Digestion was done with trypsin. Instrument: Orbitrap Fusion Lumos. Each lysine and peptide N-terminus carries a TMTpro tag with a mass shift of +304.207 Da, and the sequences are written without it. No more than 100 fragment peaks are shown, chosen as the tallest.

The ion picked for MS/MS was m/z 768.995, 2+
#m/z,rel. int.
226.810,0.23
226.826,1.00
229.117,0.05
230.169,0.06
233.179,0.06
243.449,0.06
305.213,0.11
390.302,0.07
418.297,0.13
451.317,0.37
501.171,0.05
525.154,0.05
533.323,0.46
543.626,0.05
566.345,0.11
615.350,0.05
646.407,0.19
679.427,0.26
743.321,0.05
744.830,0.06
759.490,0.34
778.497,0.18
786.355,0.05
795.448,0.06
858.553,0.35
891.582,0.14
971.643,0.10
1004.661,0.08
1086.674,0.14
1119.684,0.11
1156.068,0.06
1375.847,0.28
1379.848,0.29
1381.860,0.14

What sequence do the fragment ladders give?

In neutral form, the 2+ precursor at m/z 768.995 has a mass of 1535.975 Da.

For the y series, read from the C-terminus and start from water plus a proton (19.018):
y1 451.317: +432.299 = K(+304.21)
y2 566.345: +115.028 = D
y3 679.427: +113.082 = L/I
y4 778.497: +99.070 = V
y5 891.582: +113.085 = L/I
y6 1004.661: +113.079 = L/I
y7 1119.684: +115.023 = D
MH+ exceeds the last y ion by 417.30, corresponding to L/I with the terminal +304.21

We read the b series from the N-terminus, starting from a proton (1.007):
b1 418.297: +417.290 = L/I with the terminal +304.21
b2 533.323: +115.026 = D
b3 646.407: +113.084 = L/I
b4 759.490: +113.083 = L/I
b5 858.553: +99.063 = V
b6 971.643: +113.090 = L/I
b7 1086.674: +115.031 = D
MH+ less water exceeds the last b ion by 432.30, corresponding to K(+304.21)

The match is the peptide IDILVLDK. Its calculated mass is 1535.978 Da. Note that the steps do not separate L from I.

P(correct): 99%
Peak identities: 533.323 b2+, 451.317 y1+, 858.553 b5+, 759.490 b4+, 679.427 y3+, 646.407 b3+, 778.497 y4+, 891.582 y5+, 1086.674 b7+, 418.297 b1+, 1119.684 y7+, 566.345 y2+, 305.213 cleaved tag, 971.643 b6+, 1004.661 y6+, 390.302 a1+, 229.117 int(DI)